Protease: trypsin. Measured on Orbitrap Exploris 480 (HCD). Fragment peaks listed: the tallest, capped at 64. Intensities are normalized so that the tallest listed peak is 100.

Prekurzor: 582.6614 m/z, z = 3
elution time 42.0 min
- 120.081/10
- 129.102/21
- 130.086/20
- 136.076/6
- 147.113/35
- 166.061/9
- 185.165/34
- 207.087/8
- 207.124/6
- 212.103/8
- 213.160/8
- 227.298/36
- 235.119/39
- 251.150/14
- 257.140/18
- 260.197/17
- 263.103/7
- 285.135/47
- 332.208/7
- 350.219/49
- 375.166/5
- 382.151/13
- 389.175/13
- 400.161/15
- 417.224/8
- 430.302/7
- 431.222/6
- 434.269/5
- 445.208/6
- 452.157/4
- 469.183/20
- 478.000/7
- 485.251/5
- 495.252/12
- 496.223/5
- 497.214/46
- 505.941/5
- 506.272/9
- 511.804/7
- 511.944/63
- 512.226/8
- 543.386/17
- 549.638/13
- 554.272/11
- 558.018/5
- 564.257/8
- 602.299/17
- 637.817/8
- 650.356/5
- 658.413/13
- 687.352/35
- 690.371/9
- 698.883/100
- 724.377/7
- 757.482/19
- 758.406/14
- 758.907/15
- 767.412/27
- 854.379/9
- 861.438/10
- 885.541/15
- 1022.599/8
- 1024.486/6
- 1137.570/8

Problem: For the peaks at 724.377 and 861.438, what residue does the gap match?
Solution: The spacing of 137.061 matches histidine (H), whose residue mass is 137.059.

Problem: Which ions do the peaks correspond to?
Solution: 147.11 (y1 +K) | 260.20 (y2 +I) | 430.30 (y4 +GL) | 543.39 (y5 +I) | 658.41 (y6 +D) | 757.48 (y7 +V) | 885.54 (y8 +Q) | 1022.60 (y9 +H) | 511.80 (y9++) | 650.36 (y11++ +NY) | 698.88 (y12++ +P) | 767.41 (y13++ +H) | 511.94 (y13+++) | 549.64 (y14+++ +L) | 213.16 (b2 +VL) | 350.22 (b3 +H) | 724.38 (b6 +PNY) | 861.44 (b7 +H) | 431.22 (b7++) | 495.25 (b8++ +Q) | 602.30 (b10++ +VD) | 687.35 (b12++ +IG) | 129.10 (y1-H2O) | 130.09 (y1-NH3) | 434.27 (y8-H2O++) | 690.37 (y12-NH3++) | 758.41 (y13-H2O++) | 332.21 (b3-H2O) | 185.17 (a2) | 207.12 (int(HP-CO)) | 212.10 (int(PN)) | 235.12 (int(HP)) | 251.15 (int(LH)) | 375.17 (int(PNY)) | 512.23 (int(HPNY)) | 136.08 (immonium Y) | 758.91 (y13-H2O++ isotope)

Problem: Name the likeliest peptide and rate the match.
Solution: VLHPNYHQVDIGLIK
Confidence: very strong